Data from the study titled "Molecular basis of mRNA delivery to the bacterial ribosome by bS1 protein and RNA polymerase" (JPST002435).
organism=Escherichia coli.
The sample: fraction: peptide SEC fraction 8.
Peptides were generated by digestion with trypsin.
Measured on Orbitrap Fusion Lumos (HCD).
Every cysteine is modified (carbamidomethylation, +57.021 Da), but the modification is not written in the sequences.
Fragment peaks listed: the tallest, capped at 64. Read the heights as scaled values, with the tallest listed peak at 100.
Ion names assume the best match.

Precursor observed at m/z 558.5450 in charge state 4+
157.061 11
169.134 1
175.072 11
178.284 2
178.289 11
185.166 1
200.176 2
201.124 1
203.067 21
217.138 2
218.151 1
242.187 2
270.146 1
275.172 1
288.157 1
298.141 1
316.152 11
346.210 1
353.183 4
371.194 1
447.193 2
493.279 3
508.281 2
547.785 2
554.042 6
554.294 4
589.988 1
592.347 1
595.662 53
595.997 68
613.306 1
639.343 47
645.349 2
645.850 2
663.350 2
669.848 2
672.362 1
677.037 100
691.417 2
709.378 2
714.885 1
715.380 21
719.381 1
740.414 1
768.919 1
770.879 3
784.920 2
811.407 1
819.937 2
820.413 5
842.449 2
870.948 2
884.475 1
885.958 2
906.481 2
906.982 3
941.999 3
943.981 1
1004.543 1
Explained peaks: 218.15 is y2 +AK, 275.17 is y3 +G, 346.21 is y4 +A, 493.28 is y5 +F, 592.35 is y6 +V, 691.42 is y7 +V, 1004.54 is y10 +PTD, 645.35 is y12 2+ +ER, 595.66 is y16 3+, 639.34 is y17 3+ +M, 677.04 is y18 3+ +L, 715.38 is y19 3+ +D, 203.07 is b2 +SD, 316.15 is b3 +L, 447.19 is b4 +M, 770.88 is b13 2+, 820.41 is b14 2+ +V, 201.12 is y2-NH3, 884.48 is y16-NH3 2+, 298.14 is b3-H2O, 811.41 is b14-H2O 2+, 175.07 is a2, 288.16 is a3, 554.04 is prec-H2O 4+, 554.29 is prec-NH3 4+, 596.00 is y16 3+ iso1, 645.85 is y12 2+ iso1
Possible peptides:
  SDLMPIREERPTDVVFAGAK, firm
Mass error: +4.2 ppm; Intensity explained: 83%; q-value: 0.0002; Neutral mass: 2230.151 Da